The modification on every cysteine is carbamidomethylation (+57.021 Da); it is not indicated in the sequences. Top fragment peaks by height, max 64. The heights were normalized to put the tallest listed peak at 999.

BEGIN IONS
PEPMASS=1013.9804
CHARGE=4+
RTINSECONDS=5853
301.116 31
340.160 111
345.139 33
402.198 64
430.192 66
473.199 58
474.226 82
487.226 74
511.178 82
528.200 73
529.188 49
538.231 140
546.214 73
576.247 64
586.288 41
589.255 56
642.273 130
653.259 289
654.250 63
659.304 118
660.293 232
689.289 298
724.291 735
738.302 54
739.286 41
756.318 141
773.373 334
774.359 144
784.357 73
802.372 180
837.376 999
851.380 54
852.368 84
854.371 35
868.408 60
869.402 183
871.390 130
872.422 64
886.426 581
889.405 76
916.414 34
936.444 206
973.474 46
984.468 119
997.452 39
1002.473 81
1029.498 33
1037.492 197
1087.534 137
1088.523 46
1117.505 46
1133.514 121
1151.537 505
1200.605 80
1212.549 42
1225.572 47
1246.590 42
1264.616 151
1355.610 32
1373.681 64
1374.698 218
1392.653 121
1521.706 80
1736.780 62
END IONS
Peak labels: y4 = 538.231, y5 = 653.259, y6 = 724.291, y7 = 837.376, y8 = 936.444, y9 = 1037.492, y10 = 1151.537, y11 = 1264.616, y12 = 1392.653, y13 = 1521.706, y15 = 1736.780, b3 = 301.116, b6 = 546.214, b7 = 659.304, b9 = 886.426, b12 = 1225.572, y5-CH4SO = 589.255, y6-CH4SO = 660.293, y7-CH4SO = 773.373, y10-CH4SO = 1087.534, y10-H2O = 1133.514, y11-H2O = 1246.590, b6-H2O = 528.200, b6-NH3 = 529.188, b7-NH3 = 642.273, b8-NH3 = 756.318, b9-H2O = 868.408, b9-NH3 = 869.402, b13-NH3 = 1355.610, int PNQ = 340.160, int SQE = 345.139, int SQEQ = 473.199, int PNQF = 487.226, int PNQFSD = 689.289
Call: NADSSALNLPNQFSDLSLN(deam)GSGISQEQLNTVIADM(ox)ESR
Posterior probability: 80%
Neutral mass: 4051.892 Da

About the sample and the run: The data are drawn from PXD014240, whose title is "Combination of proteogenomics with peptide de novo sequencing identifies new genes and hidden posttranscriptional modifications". Sample origin: Sordaria macrospora. enzyme=trypsin.